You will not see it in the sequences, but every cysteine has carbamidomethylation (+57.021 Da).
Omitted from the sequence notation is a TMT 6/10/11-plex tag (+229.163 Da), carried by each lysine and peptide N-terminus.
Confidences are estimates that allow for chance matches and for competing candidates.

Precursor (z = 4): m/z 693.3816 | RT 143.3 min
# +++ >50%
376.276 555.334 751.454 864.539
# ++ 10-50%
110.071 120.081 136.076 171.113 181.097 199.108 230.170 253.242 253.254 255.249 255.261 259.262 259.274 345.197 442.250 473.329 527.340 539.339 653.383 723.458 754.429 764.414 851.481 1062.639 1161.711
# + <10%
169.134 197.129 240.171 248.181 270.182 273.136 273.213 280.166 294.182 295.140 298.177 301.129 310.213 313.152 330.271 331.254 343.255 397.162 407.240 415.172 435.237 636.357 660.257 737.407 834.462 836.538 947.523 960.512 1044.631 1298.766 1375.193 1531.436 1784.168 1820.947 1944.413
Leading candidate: DPIPVLPTVHYNMGGVPTNYK
Assignment confidence: very high
Modified residues: only the fixed ones; Chemical formula: C122[13C]8H202N28[15N]2O34S; Calculated monoisotopic mass: 2769.4930 Da; Error: +1.6 ppm; Explained intensity: 74%; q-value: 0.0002; Protein: Succinate dehydrogenase (Ubiquinone) flavoprotein subunit (MGAL_10B018239, A0A8B6D2H6); Measured neutral mass: 2769.497 Da
Fragment ions: 555.33 b3 | 864.54 b6 | 376.28 y1 | 751.45 b5 | 653.38 y3 | 754.43 y4 | 110.07 imm. H | 539.34 y2 | 345.20 b1 | 851.48 y5 | 230.17 cleaved tag | 527.34 a3 | 442.25 b2 | 171.11 internal-PT-CO | 1062.64 b8 | 723.46 a5 | 1161.71 b9 | 181.10 internal-PT-H2O | 136.08 imm. Y | 199.11 internal-PT | 415.17 internal-HYN | 310.21 internal-IPV | 435.24 internal-PTVH | 301.13 internal-HY | 197.13 internal-PV | 1298.77 b10 | 1820.95 b15 | 636.36 y3-NH3 | 295.14 internal-PTN-H2O | 960.51 b16++ | 169.13 internal-PV-CO | 737.41 y4-NH3 | 273.14 internal-HY-CO | 1044.63 b8-H2O | 298.18 internal-PTV | 834.46 y5-NH3 | 313.15 internal-PTN | 836.54 a6 | 280.17 internal-PTV-H2O

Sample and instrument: Species: Mytilus galloprovincialis. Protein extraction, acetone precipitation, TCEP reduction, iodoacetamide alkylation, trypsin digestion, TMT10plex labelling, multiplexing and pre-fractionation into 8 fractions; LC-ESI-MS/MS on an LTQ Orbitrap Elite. Experimental condition: material: oocytes; multiplexed conditions: seawater control, DMSO 1.5 M, ethylene glycol 1.5 M, each cryoprotectant with flash freezing or monitored slow freezing; fraction: 6. Cleavage enzyme: trypsin. The experiment used LTQ Orbitrap Elite as its mass spectrometer.